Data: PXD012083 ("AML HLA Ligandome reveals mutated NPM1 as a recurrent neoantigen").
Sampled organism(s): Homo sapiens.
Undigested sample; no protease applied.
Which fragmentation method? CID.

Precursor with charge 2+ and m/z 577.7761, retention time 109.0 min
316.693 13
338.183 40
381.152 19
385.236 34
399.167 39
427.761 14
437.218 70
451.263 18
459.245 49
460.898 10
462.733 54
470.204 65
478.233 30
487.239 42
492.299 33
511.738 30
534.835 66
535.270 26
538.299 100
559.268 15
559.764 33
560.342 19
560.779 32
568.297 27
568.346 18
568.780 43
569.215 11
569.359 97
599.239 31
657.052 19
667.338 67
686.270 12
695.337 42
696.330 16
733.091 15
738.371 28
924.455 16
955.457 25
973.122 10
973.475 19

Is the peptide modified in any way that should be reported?
The answer is no.

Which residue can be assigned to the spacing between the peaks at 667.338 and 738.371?
Observed difference: 71.033. Matching residue: alanine (A). Residue mass: 71.037.

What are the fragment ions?
y2 +RY 338.183
y3 +L 451.263
y4 +S 538.299
y5 +E 667.338
y6 +A 738.371
y7 +W 924.455
y7++ 462.733
b8 973.475
b8++ 487.239
b3-H2O 399.167
b4-H2O 470.204
b5-H2O 599.239
b6-H2O 686.270
b8-H2O 955.457
b8-H2O++ 478.233
prec-H2O++ 568.780

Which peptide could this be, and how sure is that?
ETWAESLRY
Confidence: 99%

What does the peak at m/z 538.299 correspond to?
The peak at m/z 538.299 belongs to y4, i.e. the last 4 residues (SLRY), charge 1+.